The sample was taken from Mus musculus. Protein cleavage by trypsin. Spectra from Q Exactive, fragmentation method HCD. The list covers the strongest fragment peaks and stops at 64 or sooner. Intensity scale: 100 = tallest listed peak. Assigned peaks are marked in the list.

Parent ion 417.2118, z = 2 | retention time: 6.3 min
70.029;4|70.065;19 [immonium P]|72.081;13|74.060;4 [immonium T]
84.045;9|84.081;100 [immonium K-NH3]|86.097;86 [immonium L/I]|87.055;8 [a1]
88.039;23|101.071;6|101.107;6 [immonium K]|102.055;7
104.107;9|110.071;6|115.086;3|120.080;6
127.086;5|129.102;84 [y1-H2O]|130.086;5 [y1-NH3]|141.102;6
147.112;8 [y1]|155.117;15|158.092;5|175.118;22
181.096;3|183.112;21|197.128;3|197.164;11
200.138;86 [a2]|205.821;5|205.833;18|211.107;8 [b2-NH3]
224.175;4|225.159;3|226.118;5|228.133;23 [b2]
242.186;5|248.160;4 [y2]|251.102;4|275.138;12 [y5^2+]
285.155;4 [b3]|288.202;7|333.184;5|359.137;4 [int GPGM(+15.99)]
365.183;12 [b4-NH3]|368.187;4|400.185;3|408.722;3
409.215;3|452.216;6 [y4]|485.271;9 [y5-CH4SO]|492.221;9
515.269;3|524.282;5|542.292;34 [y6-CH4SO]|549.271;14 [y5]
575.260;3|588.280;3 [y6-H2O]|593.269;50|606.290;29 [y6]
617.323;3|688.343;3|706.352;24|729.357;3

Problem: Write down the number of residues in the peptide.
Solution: 8 amino acid residues.

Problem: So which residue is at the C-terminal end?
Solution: K, that is, lysine.

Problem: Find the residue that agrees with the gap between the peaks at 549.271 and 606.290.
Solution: The spacing comes out at 57.019. That corresponds to glycine (G), residue mass 57.021.

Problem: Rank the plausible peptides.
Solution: NLGPGM(+15.99)TK
How sure: 0.99